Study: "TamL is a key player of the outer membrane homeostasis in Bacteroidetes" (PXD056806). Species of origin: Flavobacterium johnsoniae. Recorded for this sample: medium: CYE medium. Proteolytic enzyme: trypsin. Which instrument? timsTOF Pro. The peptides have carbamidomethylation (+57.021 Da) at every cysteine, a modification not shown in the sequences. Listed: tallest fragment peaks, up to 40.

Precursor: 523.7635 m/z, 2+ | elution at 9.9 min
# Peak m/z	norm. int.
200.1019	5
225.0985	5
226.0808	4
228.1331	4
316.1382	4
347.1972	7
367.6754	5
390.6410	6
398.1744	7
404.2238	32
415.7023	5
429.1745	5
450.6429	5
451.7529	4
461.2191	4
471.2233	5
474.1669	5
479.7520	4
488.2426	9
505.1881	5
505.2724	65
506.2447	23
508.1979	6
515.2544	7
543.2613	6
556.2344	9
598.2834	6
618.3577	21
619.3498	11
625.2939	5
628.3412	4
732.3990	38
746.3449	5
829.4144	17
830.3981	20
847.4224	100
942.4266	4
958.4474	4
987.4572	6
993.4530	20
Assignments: y4 (505.27), y7 +NVE (847.42), b3 +GAA (200.10), y4-NH3 (488.24), y7-H2O (829.41), y7-NH3 (830.40), y7-NH3(2+) (415.70), p-NH3(2+) (515.25)
Peptide: GAANVEDRSK (0.60)